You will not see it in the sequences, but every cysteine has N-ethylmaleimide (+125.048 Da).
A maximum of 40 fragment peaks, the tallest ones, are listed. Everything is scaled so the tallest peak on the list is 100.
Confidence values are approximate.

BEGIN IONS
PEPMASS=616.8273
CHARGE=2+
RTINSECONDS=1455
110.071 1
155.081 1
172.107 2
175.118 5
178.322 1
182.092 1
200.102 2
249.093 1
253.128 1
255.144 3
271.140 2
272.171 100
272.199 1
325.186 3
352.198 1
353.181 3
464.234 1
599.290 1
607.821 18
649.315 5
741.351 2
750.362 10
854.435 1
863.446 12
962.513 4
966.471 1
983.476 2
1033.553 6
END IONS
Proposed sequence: QAAVLTGQTSEK, firm, 99%
Modifications: none; Monoisotopic mass: 1231.6408 Da; Error: -0.6 ppm; Intensity explained: 36%; Bonds covered: 6 of 11; Measured neutral mass: 1231.640 Da
What each peak is:
- precursor-18^2, 607.821
- y8, 863.446
- y7, 750.362
- y10, 1033.553
- y6, 649.315
- y9, 962.513
- b4-17, 353.181
- b2, 200.102
- b3, 271.140
- a2, 172.107
- b4-18, 352.198
- y4, 464.234
- b2-18, 182.092
- b3-18, 253.128

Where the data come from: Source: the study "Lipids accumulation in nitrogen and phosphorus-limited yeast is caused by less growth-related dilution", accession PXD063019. Species listed for the study: Yarrowia lipolytica and Rhodotorula toruloides. Recorded for this sample: strain: IFO0880; material: cells; method: label-free data-dependent acquisition, Orbitrap Fusion Lumos. The protease used was trypsin. The spectra were recorded with HCD fragmentation.